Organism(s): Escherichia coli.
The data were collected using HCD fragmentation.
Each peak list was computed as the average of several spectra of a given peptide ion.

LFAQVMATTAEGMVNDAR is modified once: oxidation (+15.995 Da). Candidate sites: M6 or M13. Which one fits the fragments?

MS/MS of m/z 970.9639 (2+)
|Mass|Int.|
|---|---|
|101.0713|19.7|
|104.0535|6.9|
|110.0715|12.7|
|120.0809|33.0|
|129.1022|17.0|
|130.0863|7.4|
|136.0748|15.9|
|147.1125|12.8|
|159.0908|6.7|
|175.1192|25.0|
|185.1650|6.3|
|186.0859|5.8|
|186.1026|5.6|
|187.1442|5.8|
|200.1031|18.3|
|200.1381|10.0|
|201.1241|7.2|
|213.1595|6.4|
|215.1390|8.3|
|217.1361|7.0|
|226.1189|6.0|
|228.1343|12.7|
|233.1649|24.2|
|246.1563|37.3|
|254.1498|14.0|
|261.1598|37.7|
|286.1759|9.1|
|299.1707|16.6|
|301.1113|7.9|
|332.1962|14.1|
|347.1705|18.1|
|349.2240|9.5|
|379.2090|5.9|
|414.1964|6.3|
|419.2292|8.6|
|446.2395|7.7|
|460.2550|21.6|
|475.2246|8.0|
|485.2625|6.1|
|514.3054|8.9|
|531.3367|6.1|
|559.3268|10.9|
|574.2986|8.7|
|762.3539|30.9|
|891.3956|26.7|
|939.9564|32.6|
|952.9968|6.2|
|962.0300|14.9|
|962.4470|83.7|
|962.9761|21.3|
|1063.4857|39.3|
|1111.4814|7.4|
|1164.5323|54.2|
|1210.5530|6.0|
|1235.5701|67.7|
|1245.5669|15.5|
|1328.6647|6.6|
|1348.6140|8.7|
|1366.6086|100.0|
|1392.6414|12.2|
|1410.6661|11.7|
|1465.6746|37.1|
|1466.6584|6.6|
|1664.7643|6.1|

Position of the modification: M6. Written out: LFAQVM[+15.9949]ATTAEGMVNDAR. Take y10 at 1063.4857, y11 at 1164.5323 and y12 at 1235.5701: this evidence fits M6 and not M13.

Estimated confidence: 0.99
Annotated peaks: 962.4470 is y9; 1235.5701 is y12; 1164.5323 is y11; 1063.4857 is y10; 261.1598 is b2; 246.1563 is y2; 120.0809 is imm. F; 762.3539 is y7; 891.3956 is y8; 175.1192 is y1; 233.1649 is a2; 460.2550 is b4; 101.0713 is imm. Q; 200.1031 is internal AQ; 347.1705 is internal FAQ; 299.1707 is internal AQV; 332.1962 is b3; 228.1343 is internal QV; 559.3268 is b5; 200.1381 is internal QV-CO; 574.2986 is y5; 475.2246 is y4; 301.1113 is internal NDA; 446.2395 is internal FAQV; 104.0535 is imm. M; 531.3367 is a5